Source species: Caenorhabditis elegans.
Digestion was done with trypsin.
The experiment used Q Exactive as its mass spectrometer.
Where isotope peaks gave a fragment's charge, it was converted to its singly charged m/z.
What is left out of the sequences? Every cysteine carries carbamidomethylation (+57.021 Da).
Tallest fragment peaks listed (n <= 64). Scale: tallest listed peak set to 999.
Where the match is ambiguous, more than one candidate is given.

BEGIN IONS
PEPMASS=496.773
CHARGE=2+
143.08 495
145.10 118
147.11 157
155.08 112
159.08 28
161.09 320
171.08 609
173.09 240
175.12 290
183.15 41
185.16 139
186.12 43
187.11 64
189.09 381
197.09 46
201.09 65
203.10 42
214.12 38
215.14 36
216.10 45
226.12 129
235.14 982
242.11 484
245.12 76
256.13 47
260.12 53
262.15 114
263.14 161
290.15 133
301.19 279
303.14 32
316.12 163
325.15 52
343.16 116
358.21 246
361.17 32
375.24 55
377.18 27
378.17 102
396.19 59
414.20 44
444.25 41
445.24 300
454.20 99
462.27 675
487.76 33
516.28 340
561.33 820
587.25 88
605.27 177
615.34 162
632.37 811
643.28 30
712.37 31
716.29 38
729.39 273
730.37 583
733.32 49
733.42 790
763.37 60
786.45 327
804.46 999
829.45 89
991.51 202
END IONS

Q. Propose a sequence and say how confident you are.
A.
* STATAVSISR (very high, 99%)

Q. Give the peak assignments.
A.
| m/z | ion |
|---|---|
| 175.12 | y1 |
| 262.15 | y2 |
| 375.24 | y3 |
| 462.27 | y4 |
| 561.33 | y5 |
| 632.37 | y6 |
| 733.42 | y7 |
| 804.46 | y8 |
| 189.09 | b2 |
| 260.12 | b3 |
| 361.17 | b4 |
| 245.12 | y2-NH3 |
| 358.21 | y3-NH3 |
| 445.24 | y4-NH3 |
| 615.34 | y6-NH3 |
| 786.45 | y8-H2O |
| 171.08 | b2-H2O |
| 242.11 | b3-H2O |
| 343.16 | b4-H2O |
| 414.20 | b5-H2O |
| 161.09 | a2 |
| 487.76 | p-H2O++ |
| 145.10 | internal TA-CO |
| 155.08 | internal TA-H2O |
| 173.09 | internal TA |
| 187.11 | internal VS |

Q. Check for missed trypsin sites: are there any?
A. No.